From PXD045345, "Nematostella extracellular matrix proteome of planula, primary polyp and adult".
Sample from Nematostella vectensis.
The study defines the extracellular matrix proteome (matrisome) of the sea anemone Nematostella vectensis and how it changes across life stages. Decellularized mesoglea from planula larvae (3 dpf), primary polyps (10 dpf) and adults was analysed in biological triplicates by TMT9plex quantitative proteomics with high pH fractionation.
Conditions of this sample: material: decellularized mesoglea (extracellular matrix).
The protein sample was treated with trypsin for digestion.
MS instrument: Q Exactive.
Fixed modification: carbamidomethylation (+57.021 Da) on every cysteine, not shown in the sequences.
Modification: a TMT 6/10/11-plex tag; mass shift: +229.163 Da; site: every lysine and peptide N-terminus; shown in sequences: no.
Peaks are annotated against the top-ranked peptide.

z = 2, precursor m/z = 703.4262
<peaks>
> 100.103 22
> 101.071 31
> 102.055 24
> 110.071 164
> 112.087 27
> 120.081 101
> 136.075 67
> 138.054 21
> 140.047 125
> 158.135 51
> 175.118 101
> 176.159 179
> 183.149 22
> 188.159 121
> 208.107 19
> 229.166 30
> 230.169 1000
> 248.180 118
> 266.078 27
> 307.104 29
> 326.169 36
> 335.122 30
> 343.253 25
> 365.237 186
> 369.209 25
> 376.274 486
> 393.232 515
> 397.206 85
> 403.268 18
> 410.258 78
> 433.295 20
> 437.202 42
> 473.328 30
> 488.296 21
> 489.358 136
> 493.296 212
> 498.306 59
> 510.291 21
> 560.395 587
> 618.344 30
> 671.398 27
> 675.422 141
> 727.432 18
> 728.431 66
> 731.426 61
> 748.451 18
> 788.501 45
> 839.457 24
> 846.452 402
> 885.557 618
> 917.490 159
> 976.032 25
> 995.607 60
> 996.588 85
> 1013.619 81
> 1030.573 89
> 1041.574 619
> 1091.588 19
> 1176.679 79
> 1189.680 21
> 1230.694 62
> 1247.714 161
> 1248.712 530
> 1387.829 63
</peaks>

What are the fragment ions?
  376.27 y1
  489.36 y2
  560.40 y3
  675.42 y4
  788.50 y5
  885.56 y6
  1013.62 y7
  393.23 b1
  618.34 b3
  731.43 b4
  846.45 b5
  917.49 b6
  1030.57 b7
  995.61 y7-H2O
  996.59 y7-NH3
  498.31 y7-H2O^2
  365.24 a1
  493.30 a2
  326.17 int(PLD)
  397.21 int(PLDA)
  510.29 int(PLDAI)
  101.07 Q immonium
  136.08 Y immonium
  230.17 tag ion

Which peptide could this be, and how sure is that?
YQPLDAIK
Confidence: 99%
Also possible: none in contention